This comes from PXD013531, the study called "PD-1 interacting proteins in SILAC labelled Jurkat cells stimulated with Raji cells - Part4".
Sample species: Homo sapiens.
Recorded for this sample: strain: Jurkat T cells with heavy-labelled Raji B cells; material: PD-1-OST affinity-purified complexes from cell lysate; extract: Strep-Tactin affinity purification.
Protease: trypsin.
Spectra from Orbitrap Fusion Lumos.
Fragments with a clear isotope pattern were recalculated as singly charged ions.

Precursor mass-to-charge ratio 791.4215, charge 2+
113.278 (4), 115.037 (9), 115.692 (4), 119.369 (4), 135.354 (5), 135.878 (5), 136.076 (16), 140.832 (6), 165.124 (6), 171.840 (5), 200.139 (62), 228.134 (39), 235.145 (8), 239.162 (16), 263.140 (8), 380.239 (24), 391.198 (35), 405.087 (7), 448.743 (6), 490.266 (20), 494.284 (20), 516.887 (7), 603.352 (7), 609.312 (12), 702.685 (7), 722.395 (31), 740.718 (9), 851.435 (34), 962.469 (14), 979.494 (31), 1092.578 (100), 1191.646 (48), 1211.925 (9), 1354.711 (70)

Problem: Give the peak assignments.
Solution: y4 at 380.24 | y5 at 494.28 | y6 at 609.31 | y7 at 722.40 | y8 at 851.44 | y9 at 979.49 | y10 at 1092.58 | y11 at 1191.65 | y12 at 1354.71 | b2 at 228.13 | b3 at 391.20 | b4 at 490.27 | b5 at 603.35 | y9-NH3 at 962.47 | a2 at 200.14 | int(YV-CO) at 235.15 | int(YV) at 263.14 | imm Y at 136.08

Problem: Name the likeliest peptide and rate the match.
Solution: NIYVLQELDNPGAK[Label:13C(6)15N(2)] (confidence 0.99)

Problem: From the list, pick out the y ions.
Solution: y4, y5, y6, y7, y8, y9, y10, y11 and y12.

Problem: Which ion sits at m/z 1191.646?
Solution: The ion at m/z 1191.646 is y11, corresponding to the last 11 residues (VLQELDNPGAK), charge 1+.

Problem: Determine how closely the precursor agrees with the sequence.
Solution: The calculated value is m/z 791.4218, and the resulting error is -0.3 ppm.